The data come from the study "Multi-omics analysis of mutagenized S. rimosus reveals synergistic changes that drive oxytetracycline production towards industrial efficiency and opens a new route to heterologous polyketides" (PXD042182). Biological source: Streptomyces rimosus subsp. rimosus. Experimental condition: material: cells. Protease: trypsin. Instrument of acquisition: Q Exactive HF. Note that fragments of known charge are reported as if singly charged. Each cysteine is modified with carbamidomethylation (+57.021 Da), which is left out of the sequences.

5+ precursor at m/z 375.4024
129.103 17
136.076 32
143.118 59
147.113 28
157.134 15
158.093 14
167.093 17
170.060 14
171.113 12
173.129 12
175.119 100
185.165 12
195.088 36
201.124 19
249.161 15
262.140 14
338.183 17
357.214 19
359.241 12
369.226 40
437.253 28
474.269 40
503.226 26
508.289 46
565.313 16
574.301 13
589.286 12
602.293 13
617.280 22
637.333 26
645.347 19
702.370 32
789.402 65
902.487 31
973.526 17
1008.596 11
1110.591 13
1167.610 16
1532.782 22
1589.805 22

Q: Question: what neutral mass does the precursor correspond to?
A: It comes to 1871.976 Da, via (m/z − 1.00728) × 5.

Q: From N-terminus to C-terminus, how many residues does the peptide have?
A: 18 residues long.

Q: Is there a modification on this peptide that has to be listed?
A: No modifications to list.

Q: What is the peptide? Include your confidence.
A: AVIGHEVGHALSGHAVYR
Estimated confidence: confident

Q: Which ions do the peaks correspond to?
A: {"immonium Y": 136.076, "a2": 143.118, "y1-NH3": 158.093, "int(GH-CO)": 167.093, "b2": 171.113, "int(LS-CO)": 173.129, "y1": 175.119, "int(GH)": 195.088, "int(LS)": 201.124, "y2": 338.183, "y3": 437.253, "y4": 508.289, "y5": 645.347, "y6": 702.370, "y7": 789.402, "y8": 902.487, "y9": 973.526, "y10": 1110.591, "y11": 1167.610, "y14": 1532.782, "y15": 1589.805}

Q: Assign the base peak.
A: The ion y1 accounts for m/z 175.119: the last residue (R), charge 1+.

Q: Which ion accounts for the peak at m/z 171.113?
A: m/z 171.113 is identified as b2, representing the first 2 residues (AV), charge 1+.